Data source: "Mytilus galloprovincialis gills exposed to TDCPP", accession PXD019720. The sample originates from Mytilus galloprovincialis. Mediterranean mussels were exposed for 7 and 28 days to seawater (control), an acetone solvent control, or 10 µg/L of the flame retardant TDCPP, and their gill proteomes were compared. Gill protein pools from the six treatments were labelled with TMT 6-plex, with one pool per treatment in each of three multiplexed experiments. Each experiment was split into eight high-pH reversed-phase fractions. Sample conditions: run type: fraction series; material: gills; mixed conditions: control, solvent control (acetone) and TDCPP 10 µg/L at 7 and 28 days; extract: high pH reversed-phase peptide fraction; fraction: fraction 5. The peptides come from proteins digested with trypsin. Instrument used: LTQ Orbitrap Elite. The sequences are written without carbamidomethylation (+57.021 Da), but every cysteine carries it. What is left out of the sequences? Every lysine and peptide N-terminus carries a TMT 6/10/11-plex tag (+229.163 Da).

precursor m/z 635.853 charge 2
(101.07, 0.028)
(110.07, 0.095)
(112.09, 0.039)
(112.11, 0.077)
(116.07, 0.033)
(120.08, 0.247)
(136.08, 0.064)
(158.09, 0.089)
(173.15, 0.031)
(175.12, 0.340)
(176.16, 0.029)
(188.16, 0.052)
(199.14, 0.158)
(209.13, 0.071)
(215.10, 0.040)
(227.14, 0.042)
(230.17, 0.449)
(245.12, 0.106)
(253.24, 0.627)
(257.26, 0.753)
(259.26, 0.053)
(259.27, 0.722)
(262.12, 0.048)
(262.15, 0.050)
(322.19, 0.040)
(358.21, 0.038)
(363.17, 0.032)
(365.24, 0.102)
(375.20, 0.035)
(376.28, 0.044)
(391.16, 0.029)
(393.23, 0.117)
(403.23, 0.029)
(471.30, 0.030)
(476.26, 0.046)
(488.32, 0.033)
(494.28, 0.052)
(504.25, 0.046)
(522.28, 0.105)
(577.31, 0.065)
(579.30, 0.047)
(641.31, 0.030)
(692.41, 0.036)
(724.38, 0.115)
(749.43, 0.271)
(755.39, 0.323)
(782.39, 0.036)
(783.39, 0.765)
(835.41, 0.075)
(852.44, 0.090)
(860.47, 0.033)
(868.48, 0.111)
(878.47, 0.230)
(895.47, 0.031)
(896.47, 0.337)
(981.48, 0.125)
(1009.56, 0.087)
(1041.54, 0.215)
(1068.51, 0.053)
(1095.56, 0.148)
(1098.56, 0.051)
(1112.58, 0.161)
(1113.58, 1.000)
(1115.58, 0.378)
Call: YEGGFLLSR (confidence 99%)
PTMs: only the fixed ones | Formula: C56[13C]4H92N13[15N]O16 | Share of listed intensity explained: 43% | Protein's organism: Mytilus galloprovincialis | Observed mass: 1269.691 Da | Residues whose order the peaks leave open: G4-F5
Peak assignments: y1 175.12, y2 262.15, y4 488.32, y6 692.41, y7 749.43, y8 878.47, b1 393.23, b2 522.28, b3 579.30, b5 783.39, b6 896.47, b7 1009.56, y1-17 158.09, y2-17 245.12, y3-17 358.21, y4-17 471.30, y8-18 860.47, a1 365.24, a2 494.28, a5 755.39, a6 868.48, int GGF 262.12, int GGFL 375.20, int EGGF 391.16, immonium R-17 112.09, immonium F 120.08, immonium Y 136.08, intact tag 230.17